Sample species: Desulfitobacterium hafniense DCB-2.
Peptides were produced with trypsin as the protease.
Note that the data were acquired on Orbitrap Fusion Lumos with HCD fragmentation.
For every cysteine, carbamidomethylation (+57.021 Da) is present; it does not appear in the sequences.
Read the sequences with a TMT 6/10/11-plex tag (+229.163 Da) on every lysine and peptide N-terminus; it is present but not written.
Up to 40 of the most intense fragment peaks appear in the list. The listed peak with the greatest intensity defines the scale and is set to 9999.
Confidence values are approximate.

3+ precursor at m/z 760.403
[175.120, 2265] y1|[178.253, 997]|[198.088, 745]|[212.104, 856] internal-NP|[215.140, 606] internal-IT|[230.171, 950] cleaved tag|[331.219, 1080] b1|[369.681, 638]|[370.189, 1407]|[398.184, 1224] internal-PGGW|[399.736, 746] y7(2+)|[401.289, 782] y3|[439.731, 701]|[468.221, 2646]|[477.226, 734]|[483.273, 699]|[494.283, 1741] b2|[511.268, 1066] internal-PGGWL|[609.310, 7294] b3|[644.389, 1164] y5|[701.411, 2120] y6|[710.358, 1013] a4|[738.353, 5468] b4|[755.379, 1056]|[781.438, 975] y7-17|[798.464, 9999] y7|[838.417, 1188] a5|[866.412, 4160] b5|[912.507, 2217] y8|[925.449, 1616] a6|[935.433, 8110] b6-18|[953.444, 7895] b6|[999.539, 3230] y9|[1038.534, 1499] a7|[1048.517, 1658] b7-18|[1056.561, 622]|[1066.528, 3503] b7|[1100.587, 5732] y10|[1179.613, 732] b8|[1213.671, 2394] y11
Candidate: TYDEQSLITSNPGGWLLR, almost certain
Modified residues: only the fixed ones
Matched intensity: 89%
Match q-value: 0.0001
Source protein: Cephalosporin hydroxylase (Dhaf_4184, B8FTV0)
Measured neutral mass: 2278.187 Da
Order not shown by the fragments: G14-W15